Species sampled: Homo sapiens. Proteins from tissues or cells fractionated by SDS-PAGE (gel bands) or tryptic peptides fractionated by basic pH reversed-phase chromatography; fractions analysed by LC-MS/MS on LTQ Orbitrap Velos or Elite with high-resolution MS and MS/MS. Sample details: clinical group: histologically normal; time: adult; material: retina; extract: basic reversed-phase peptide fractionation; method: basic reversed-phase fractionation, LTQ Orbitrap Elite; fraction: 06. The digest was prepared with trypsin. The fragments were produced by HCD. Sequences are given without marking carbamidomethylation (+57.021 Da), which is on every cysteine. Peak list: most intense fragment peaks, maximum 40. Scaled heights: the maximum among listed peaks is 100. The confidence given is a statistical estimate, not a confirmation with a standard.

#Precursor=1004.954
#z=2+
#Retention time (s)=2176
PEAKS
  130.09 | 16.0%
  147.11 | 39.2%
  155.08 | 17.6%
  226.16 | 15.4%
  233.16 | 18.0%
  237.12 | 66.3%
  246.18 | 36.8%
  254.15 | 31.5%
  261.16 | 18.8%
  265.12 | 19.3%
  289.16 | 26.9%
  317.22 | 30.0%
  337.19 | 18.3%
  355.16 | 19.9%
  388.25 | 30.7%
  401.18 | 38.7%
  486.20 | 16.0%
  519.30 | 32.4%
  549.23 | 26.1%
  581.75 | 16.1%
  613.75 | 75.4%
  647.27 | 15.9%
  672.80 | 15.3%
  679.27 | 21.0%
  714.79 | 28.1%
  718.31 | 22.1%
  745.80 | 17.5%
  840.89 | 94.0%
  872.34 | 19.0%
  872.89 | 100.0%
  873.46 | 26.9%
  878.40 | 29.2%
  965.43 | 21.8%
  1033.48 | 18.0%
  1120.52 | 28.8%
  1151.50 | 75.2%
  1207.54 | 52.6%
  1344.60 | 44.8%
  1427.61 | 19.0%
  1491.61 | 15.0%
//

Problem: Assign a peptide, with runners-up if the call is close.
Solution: TYPGVM(ox)HSSCPQEMAAVK
Estimated probability: 0.99

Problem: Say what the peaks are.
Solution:
147.11 → y1 +K
246.18 → y2 +V
317.22 → y3 +A
388.25 → y4 +A
519.30 → y5 +M
873.46 → y8 +PQE
1033.48 → y9 +C
1120.52 → y10 +S
1207.54 → y11 +S
1344.60 → y12 +H
672.80 → y12(2+)
872.89 → y16(2+)
265.12 → b2 +TY
745.80 → b13(2+)
130.09 → y1-NH3
840.89 → y16-CH4SO(2+)
401.18 → b4-H2O
237.12 → a2
155.08 → int PG
254.15 → int PGV
355.16 → int PQE
486.20 → int PQEM